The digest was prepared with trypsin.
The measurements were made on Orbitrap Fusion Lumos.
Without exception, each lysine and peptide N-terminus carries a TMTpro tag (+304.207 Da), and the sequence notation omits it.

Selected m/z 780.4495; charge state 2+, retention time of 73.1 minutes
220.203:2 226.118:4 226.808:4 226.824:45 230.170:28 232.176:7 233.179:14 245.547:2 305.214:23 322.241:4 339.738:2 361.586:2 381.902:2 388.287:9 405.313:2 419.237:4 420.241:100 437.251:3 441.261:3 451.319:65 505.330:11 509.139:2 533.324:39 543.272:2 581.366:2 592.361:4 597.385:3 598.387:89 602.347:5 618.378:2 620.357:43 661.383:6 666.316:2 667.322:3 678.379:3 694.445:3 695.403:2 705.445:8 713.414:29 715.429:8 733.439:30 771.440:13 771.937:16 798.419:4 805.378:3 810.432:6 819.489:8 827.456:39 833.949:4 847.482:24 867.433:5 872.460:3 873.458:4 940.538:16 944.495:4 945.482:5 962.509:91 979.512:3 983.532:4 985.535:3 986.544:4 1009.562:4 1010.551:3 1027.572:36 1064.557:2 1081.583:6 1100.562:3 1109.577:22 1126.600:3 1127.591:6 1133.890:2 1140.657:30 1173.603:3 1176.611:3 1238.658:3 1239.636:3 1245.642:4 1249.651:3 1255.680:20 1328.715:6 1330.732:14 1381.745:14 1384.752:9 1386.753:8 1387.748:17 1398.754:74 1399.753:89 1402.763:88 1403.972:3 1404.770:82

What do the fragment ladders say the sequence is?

With a charge of 2+, the precursor at m/z 780.4495 amounts to 1558.884 Da as a neutral molecule.

Starting from water plus a proton (19.018), the y series reads from the C-terminus:
y1 451.319: +432.301 = K(+304.21)
y2 598.387: +147.068 = F
y3 713.414: +115.027 = D
y4 827.456: +114.042 = N
y5 940.538: +113.082 = L/I
y6 1027.572: +87.034 = S
y7 1140.657: +113.085 = L/I
From the end of the y ladder to the whole peptide (MH+): 419.23 = D with the terminal +304.21

With a proton (1.007) as the starting point, the b ladder from the N-terminus reads:
b1 420.241: +419.234 = D with the terminal +304.21
b2 533.324: +113.083 = L/I
b3 620.357: +87.033 = S
b4 733.439: +113.082 = L/I
b5 847.482: +114.043 = N
b6 962.509: +115.027 = D
b7 1109.577: +147.068 = F
The whole peptide (MH+ - H2O) lies 432.30 above the last b ion, matching K(+304.21)

The match is the peptide DISLNDFK. Its calculated mass is 1558.885 Da. The ladders do not distinguish L from I.

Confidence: very strong, 99%
Annotation:
420.24,b1
962.51,b6
598.39,y2
451.32,y1
620.36,b3
827.46,y4
533.32,b2
1027.57,y6
1140.66,y7
733.44,b4
713.41,y3
847.48,b5
305.21,intact tag
1109.58,b7
771.94,p-NH3++
940.54,y5
771.44,p-H2O++
505.33,a2
705.45,a4
715.43,b4-H2O
819.49,a5
810.43,y4-NH3
1081.58,a7
602.35,b3-H2O
945.48,b6-NH3
944.50,b6-H2O
592.36,a3
1009.56,y6-H2O
1010.55,y6-NH3
581.37,y2-NH3
695.40,y3-H2O